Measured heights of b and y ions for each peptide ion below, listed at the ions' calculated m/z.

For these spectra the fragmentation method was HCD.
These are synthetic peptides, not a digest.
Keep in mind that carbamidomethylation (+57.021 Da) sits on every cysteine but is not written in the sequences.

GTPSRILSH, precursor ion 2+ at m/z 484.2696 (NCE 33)
[156.077, 999] <y1>
[159.076, 130] <b2>
[243.109, 190] <y2>
[356.193, 20] <y3>
[405.235, 919] <y7^2>
[455.759, 40] <y8^2>
[499.262, 40] <b5>
[612.346, 30] <b6>
[712.410, 100] <y6>
[725.430, 120] <b7>
[809.463, 579] <y7>
[812.462, 180] <b8>

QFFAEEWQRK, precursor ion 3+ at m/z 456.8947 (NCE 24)
[276.134, 19] <b2>
[303.214, 19] <y2>
[309.180, 111] <y4^2>
[373.701, 111] <y5^2>
[431.272, 74] <y3>
[438.222, 222] <y6^2>
[473.741, 925] <y7^2>
[547.275, 999] <y8^2>
[611.786, 37] <b9^2>
[617.352, 111] <y4>
[620.809, 130] <y9^2>
[746.394, 55] <y5>
[875.437, 37] <y6>
[946.474, 19] <y7>

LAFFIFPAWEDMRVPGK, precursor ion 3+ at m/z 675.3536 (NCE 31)
[147.113, 20] <y1>
[185.128, 300] <b2>
[204.134, 10] <y2>
[301.187, 200] <y3>
[332.197, 180] <b3>
[400.255, 30] <y4>
[479.265, 80] <b4>
[556.357, 10] <y5>
[559.277, 80] <y9^2>
[594.795, 40] <y10^2>
[643.322, 999] <y11^2>
[687.397, 120] <y6>
[716.856, 739] <y12^2>
[773.398, 270] <y13^2>
[802.424, 80] <y7>
[846.932, 160] <y14^2>
[920.466, 110] <y15^2>
[931.467, 90] <y8>
[955.985, 40] <y16^2>
[1117.546, 100] <y9>
[1188.583, 50] <y10>
[1285.636, 300] <y11>
[1432.704, 40] <y12>

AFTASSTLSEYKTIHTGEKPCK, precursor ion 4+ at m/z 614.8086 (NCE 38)
[147.113, 551] <y1>
[219.113, 435] <b2>
[307.143, 243] <y2>
[320.160, 115] <b3>
[404.196, 999] <y3>
[478.230, 64] <b5>
[478.735, 179] <y8^2>
[532.291, 205] <y4>
[649.848, 77] <y11^2>
[718.355, 205] <y6>
[731.380, 230] <y12^2>
[819.403, 384] <y7>
[839.417, 346] <y14^2>
[946.483, 115] <y16^2>
[956.462, 397] <y8>
[989.999, 64] <y17^2>
[1033.515, 128] <y18^2>
[1069.546, 128] <y9>
[1170.594, 192] <y10>

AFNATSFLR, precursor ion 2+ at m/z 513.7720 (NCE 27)
[175.119, 120] <y1>
[219.113, 330] <b2>
[288.203, 30] <y2>
[333.156, 210] <b3>
[404.193, 70] <b4>
[404.719, 30] <y7^2>
[435.271, 80] <y3>
[478.253, 40] <y8^2>
[522.303, 310] <y4>
[623.351, 559] <y5>
[694.388, 410] <y6>
[808.431, 999] <y7>

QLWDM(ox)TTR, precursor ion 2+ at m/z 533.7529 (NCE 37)
[175.119, 538] <y1>
[242.150, 154] <b2>
[276.167, 359] <y2>
[377.214, 435] <y3>
[524.250, 538] <y4>
[639.277, 999] <y5>
[825.356, 692] <y6>
[938.440, 77] <y7>

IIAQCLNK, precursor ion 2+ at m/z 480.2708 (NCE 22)
[147.113, 20] <y1>
[227.175, 390] <b2>
[261.156, 30] <y2>
[298.213, 40] <b3>
[367.187, 40] <y6^2>
[423.729, 50] <y7^2>
[534.270, 40] <y4>
[662.329, 80] <y5>
[733.366, 999] <y6>
[846.450, 100] <y7>

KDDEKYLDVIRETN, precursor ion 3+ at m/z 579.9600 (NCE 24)
[133.061, 333] <y1>
[446.724, 666] <b7^2>
[504.238, 666] <b8^2>
[553.772, 666] <b9^2>
[632.336, 666] <y5>
[731.405, 666] <y6>
[805.389, 999] <y13^2>
[846.432, 666] <y7>

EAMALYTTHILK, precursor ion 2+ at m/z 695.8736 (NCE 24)
[147.113, 120] <y1>
[201.087, 290] <b2>
[260.197, 110] <y2>
[332.127, 250] <b3>
[373.281, 60] <y3>
[403.165, 300] <b4>
[438.253, 20] <y7^2>
[494.795, 60] <y8^2>
[510.340, 100] <y4>
[516.249, 180] <b5>
[530.313, 130] <y9^2>
[595.834, 420] <y10^2>
[611.388, 120] <y5>
[631.352, 90] <y11^2>
[679.312, 50] <b6>
[712.435, 410] <y6>
[780.360, 20] <b7>
[875.499, 999] <y7>
[988.583, 500] <y8>
[1018.466, 50] <b9>
[1059.620, 400] <y9>
[1131.550, 80] <b10>
[1190.660, 100] <y10>
[1244.634, 100] <b11>

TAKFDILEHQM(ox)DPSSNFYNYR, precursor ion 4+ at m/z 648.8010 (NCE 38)
[173.092, 80] <b2>
[175.119, 260] <y1>
[282.145, 20] <b5^2>
[301.187, 70] <b3>
[308.148, 20] <y4^2>
[338.182, 160] <y2>
[444.220, 10] <b11^3>
[448.255, 120] <b4>
[452.225, 709] <y3>
[528.280, 30] <b9^2>
[563.282, 140] <b5>
[592.309, 70] <b10^2>
[615.289, 999] <y4>
[665.827, 40] <b11^2>
[676.366, 120] <b6>
[714.326, 40] <b18^3>
[723.340, 280] <b12^2>
[762.357, 360] <y5>
[771.867, 10] <b13^2>
[789.451, 30] <b7>
[815.383, 20] <b14^2>
[876.400, 140] <y6>
[918.493, 40] <b8>
[963.432, 100] <y7>
[1050.464, 20] <y8>
[1055.552, 50] <b9>
[1146.505, 50] <y18^2>
[1147.517, 20] <y9>
[1183.611, 10] <b10>
[1445.673, 30] <b12>

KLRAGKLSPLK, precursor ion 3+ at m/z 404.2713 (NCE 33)
[147.113, 999] <y1>
[242.186, 89] <b2>
[260.197, 289] <y2>
[327.724, 89] <b6^2>
[357.250, 555] <y3>
[384.266, 133] <b7^2>
[427.782, 222] <b8^2>
[444.282, 444] <y4>
[476.309, 133] <b9^2>
[485.314, 89] <y9^2>
[526.346, 622] <b5>
[532.851, 178] <b10^2>
[541.856, 888] <y10^2>
[557.366, 133] <y5>
[654.441, 244] <b6>
[742.482, 22] <y7>
[767.525, 111] <b7>
[854.557, 111] <b8>

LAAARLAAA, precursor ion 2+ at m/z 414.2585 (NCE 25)
[161.092, 80] <y2>
[185.128, 330] <b2>
[256.166, 30] <b3>
[322.198, 10] <y7^2>
[334.216, 50] <b7^2>
[357.716, 10] <y8^2>
[369.735, 30] <b8^2>
[483.304, 40] <b5>
[501.314, 30] <y5>
[572.352, 130] <y6>
[596.388, 30] <b6>
[643.389, 999] <y7>
[667.425, 140] <b7>
[714.426, 450] <y8>
[738.462, 60] <b8>

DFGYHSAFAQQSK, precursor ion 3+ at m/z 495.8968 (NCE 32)
[147.113, 185] <y1>
[234.145, 333] <y2>
[263.103, 222] <b2>
[354.687, 37] <y6^2>
[362.203, 222] <y3>
[490.262, 259] <y4>
[502.251, 999] <y9^2>
[561.299, 629] <y5>
[583.783, 74] <y10^2>
[612.294, 888] <y11^2>
[685.828, 74] <y12^2>
[708.367, 407] <y6>
[778.315, 74] <b7>
[779.405, 333] <y7>
[866.437, 777] <y8>
[925.384, 37] <b8>
[1003.496, 74] <y9>